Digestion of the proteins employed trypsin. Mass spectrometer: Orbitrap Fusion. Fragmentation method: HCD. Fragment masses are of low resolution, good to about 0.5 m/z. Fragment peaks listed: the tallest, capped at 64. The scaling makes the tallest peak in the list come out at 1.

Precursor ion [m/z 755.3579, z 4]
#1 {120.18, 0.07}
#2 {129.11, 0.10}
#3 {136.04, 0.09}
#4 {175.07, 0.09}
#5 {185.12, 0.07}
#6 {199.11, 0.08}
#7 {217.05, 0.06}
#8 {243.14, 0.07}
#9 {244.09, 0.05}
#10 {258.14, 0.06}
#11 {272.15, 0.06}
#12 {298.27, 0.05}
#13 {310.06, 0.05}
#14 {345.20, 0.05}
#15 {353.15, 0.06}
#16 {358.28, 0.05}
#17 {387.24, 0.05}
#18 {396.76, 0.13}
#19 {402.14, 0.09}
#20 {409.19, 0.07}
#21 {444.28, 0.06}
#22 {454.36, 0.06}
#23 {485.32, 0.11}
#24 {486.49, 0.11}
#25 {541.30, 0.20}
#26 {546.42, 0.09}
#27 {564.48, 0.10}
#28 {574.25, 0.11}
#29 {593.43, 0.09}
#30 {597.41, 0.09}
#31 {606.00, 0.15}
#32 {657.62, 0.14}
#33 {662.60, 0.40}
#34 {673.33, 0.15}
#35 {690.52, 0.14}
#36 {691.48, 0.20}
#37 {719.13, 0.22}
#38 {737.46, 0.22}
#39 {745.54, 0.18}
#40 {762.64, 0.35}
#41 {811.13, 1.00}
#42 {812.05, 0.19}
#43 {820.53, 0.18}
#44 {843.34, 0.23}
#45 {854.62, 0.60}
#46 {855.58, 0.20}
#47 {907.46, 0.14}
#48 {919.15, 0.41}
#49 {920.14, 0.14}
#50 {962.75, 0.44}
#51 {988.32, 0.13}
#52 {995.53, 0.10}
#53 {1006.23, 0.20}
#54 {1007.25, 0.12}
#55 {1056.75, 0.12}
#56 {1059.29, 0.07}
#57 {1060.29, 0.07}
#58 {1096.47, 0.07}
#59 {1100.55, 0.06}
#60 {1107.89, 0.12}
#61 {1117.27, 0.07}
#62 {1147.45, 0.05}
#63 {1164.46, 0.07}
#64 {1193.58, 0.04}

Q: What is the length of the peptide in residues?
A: It has 27 residues.

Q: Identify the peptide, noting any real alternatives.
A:
  TYHGDVFSTSSESPSIISSESDFRQVR, high, 99%

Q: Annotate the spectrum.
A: 120.18 [F immonium], 136.04 [Y immonium], 175.07 [y1], 402.14 [b3], 541.30 [y14³⁺ or y4-NH3], 574.25 [b5], 606.00 [y10²⁺], 662.60 [y11²⁺], 673.33 [b6], 719.13 [y12²⁺], 762.64 [y13²⁺], 811.13 [y14²⁺], 820.53 [y6], 854.62 [y15²⁺], 907.46 [b8 or y7], 919.15 [y16²⁺], 962.75 [y17²⁺], 1006.23 [y18²⁺], 1056.75 [y19²⁺ or b20²⁺], 1193.58 [y10-NH3]

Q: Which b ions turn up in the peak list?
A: b3, b5 and b6.

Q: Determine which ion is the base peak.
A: At m/z 811.13 the ion is y14²⁺, which denotes the last 14 residues (PSIISSESDFRQVR), charge 2+.

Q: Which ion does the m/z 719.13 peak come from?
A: The ion y12²⁺ gives the peak at m/z 719.13; it corresponds to the last 12 residues (IISSESDFRQVR), charge 2+.

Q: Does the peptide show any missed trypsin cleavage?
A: After R24; 1 in total.